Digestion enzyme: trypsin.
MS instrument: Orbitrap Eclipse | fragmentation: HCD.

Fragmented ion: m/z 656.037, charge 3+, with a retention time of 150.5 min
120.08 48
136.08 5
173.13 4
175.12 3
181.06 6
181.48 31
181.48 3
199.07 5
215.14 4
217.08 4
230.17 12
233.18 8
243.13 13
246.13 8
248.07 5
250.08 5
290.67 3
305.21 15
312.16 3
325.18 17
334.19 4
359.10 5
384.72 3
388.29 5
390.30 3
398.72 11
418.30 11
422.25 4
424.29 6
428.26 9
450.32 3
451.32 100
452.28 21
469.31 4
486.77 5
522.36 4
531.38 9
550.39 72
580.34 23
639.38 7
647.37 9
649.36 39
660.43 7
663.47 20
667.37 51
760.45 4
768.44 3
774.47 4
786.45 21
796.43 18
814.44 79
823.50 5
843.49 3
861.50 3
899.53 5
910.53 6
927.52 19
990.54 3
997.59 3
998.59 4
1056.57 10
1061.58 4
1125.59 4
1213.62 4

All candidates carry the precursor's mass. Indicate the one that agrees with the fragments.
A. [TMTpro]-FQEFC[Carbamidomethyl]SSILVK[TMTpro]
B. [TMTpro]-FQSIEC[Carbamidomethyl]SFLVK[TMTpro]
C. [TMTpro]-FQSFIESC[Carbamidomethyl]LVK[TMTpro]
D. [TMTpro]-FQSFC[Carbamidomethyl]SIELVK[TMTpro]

C, namely [TMTpro]-FQSFIESC[Carbamidomethyl]LVK[TMTpro].

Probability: 0.99
Peak labels: F immonium at 120.08 | internal ES-18 at 199.07 | internal IE-28 at 215.14 | internal ES at 217.08 | internal IE at 243.13 | internal SC[Carbamidomethyl] at 248.07 | intact tag at 305.21 | a1 at 424.29 | y1 at 451.32 | b1 at 452.28 | y2 at 550.39 | b2 at 580.34 | a3 at 639.38 | b3-18 at 649.36 | y3 at 663.47 | b3 at 667.37 | a4 at 786.45 | b4-18 at 796.43 | b4 at 814.44 | y4 at 823.50 | a5 at 899.53 | y5 at 910.53 | b5 at 927.52 | b6 at 1056.57 | b7-18 at 1125.59